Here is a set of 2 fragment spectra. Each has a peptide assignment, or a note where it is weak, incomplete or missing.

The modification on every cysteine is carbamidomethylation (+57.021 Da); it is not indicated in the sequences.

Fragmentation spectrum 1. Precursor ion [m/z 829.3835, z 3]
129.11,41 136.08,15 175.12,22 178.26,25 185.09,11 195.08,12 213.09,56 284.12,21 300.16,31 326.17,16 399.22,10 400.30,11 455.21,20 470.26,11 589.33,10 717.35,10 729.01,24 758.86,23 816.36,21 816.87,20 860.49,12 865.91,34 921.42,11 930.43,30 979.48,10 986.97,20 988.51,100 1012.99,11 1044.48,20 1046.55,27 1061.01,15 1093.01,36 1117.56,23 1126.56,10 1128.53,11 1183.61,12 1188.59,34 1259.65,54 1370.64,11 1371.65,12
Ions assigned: [(175.12, "y1"), (213.09, "b2-H2O"), (284.12, "b3-H2O"), (326.17, "int. PDL"), (455.21, "int. PDLE"), (589.33, "y5"), (729.01, "y20³⁺"), (758.86, "y14²⁺"), (860.49, "y8"), (865.91, "y16²⁺"), (921.42, "y17-H2O²⁺"), (930.43, "y17²⁺"), (986.97, "y18²⁺"), (1044.48, "y19²⁺"), (1046.55, "y10"), (1061.01, "y20-CH4SO²⁺"), (1093.01, "y20²⁺"), (1128.53, "y21²⁺"), (1183.61, "y11")]
Candidate peptides: {"ETAPDLEVDGEM[Oxidation]HGESAITEALR": 0.99}
Calculated monoisotopic mass: 2485.1279 Da
Matched intensity: 47%
Protein's organism: Rhizobium etli

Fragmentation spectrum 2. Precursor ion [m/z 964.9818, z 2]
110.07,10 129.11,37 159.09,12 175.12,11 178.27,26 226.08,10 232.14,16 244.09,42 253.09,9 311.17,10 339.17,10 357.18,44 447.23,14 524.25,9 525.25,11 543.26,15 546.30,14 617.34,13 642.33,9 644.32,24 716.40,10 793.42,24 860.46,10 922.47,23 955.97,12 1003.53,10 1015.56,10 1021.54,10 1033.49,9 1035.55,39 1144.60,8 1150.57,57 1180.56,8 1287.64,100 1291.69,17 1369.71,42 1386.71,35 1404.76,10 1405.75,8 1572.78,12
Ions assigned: [(110.07, "H immonium"), (159.09, "W immonium"), (175.12, "y1"), (226.08, "b2-H2O"), (232.14, "y2"), (244.09, "b2"), (253.09, "int. HD"), (339.17, "b3-H2O"), (357.18, "b3"), (524.25, "y4"), (525.25, "b4-H2O"), (543.26, "b4"), (642.33, "b5"), (644.32, "y11²⁺"), (793.42, "y7"), (922.47, "y8"), (955.97, "precursor-H2O²⁺"), (1035.55, "y9"), (1150.57, "y10"), (1287.64, "y11"), (1386.71, "y12"), (1572.78, "y13")]
Candidate peptides: {"ENIWVHDIEGLVYEGR": 0.50, "ENIWVHDLEGLVYEGR": 0.50}
The sequence fits with Ile and with Leu.

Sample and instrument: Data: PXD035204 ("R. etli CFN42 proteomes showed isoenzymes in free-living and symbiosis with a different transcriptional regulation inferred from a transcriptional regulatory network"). Origin (species): Rhizobium etli CFN 42. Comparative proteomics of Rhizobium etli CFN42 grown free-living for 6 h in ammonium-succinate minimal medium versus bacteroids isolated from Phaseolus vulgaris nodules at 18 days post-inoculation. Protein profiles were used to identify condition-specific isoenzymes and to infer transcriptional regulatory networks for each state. Experimental condition: strain: CFN42; material: free-living cells; setting: free-living culture; time: 6 h growth; medium: minimal medium with ammonium chloride and succinate. Proteolysis was carried out with trypsin. Data were collected with HCD fragmentation on LTQ.